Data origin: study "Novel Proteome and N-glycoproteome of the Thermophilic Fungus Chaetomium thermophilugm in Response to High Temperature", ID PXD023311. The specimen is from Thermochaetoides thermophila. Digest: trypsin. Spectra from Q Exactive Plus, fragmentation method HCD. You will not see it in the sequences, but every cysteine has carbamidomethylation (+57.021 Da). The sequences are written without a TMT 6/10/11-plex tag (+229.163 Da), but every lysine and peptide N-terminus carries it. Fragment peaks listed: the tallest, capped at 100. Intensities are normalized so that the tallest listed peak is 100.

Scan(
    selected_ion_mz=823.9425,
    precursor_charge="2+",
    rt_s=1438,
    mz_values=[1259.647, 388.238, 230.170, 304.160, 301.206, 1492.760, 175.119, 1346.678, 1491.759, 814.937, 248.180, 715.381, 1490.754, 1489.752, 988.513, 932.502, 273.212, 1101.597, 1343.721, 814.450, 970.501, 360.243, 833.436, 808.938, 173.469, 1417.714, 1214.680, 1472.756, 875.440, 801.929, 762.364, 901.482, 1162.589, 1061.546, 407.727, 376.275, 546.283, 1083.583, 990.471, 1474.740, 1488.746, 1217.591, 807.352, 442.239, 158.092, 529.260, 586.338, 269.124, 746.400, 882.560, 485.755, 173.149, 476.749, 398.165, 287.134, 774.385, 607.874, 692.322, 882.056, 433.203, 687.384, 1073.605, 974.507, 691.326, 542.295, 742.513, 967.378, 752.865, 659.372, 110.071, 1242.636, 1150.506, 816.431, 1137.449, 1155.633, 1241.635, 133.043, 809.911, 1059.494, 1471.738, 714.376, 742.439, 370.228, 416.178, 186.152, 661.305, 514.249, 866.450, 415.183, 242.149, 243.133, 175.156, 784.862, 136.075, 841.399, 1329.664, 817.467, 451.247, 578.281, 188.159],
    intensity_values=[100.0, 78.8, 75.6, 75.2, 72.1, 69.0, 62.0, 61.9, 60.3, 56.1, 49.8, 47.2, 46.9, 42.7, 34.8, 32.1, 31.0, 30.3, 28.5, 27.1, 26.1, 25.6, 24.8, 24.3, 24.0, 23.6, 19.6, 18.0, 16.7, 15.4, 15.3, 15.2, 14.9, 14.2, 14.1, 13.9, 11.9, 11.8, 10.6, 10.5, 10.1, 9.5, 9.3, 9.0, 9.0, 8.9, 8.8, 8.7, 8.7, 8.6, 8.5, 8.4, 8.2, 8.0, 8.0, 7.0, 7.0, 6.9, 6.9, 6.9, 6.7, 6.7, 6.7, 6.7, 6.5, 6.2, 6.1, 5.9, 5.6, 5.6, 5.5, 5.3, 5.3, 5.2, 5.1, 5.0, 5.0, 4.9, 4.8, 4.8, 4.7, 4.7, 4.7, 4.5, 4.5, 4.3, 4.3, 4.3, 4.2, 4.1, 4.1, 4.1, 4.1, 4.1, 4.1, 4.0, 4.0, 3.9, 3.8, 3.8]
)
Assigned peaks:
  175.119 y1
  304.160 y2
  433.203 y3
  546.283 y4
  659.372 y5
  746.400 y6
  833.436 y7
  932.502 y8
  1061.546 y9
  1162.589 y10
  1259.647 y11
  1346.678 y12
  301.206 b1
  388.238 b2
  586.338 b4
  715.381 b5
  814.450 b6
  901.482 b7
  988.513 b8
  1101.597 b9
  1214.680 b10
  1343.721 b11
  1472.756 b12
  158.092 y1-NH3
  287.134 y2-NH3
  416.178 y3-NH3
  529.260 y4-NH3
  1241.635 y11-H2O
  370.228 b2-H2O
  970.501 b8-H2O
  1083.583 b9-H2O
  273.212 a1
  360.243 a2
  687.384 a5
  1073.605 a9
  814.937 prec-H2O 2+
  243.133 int(LE)
  415.183 int(SPTE)
  514.249 int(PTEVS)
  230.170 whole tag
  1242.636 y11-H2O M+1
Proposed sequence: ASPTEVSSILEQ(deam)R, 99%
PTMs: deamidation on Q12
Elemental formula: C67[13C]4H120N17[15N]O26
Mass error: -1.3 ppm
Matched intensity: 61%
Bond coverage: 12 of 12
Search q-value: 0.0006
Protein match: ATP synthase subunit alpha (CTHT_0073120, G0SHR7)
Protein positions: 44-56
Organism: Chaetomium thermophilum